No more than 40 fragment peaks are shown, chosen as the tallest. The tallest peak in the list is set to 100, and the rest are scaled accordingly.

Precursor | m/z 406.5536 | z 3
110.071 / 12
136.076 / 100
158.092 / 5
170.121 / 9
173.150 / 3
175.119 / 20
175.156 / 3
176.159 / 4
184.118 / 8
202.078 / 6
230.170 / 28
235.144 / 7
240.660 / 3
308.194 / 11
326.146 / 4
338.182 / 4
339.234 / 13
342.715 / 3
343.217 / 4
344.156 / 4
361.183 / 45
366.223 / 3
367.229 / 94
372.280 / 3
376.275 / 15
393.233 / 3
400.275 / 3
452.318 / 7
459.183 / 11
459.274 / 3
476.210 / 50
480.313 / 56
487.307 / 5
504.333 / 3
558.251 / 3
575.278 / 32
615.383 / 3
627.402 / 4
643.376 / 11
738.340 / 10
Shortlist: {"[+229.1629]-HLYVN[+0.9840]GER": "50%", "[+229.1629]-HIYVN[+0.9840]GER": "50%"}
Mass alone cannot separate the I and L versions.
Neutral mass: 1216.639 Da
Interpreted peaks for the leading candidate:
mz,ion
110.071,imm. H
136.076,imm. Y
158.092,y1-NH3
175.119,y1
184.118,b1 2+
230.170,tag ion
240.660,b2 2+
339.234,a1
344.156,y3-NH3
361.183,y3
367.229,b1
452.318,a2
459.183,y4-NH3
476.210,y4
480.313,b2
558.251,y5-NH3
575.278,y5
615.383,a3
643.376,b3
738.340,y6

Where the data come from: Taxon: Chryseobacterium sp. P567. Conditions of this sample: strain: WX1; material: cells; time: 24 h; medium: doxycycline degradation medium. Enzymatic digestion was performed using trypsin. For these measurements the instrument was Orbitrap Exploris 480 and fragmentation was done by HCD.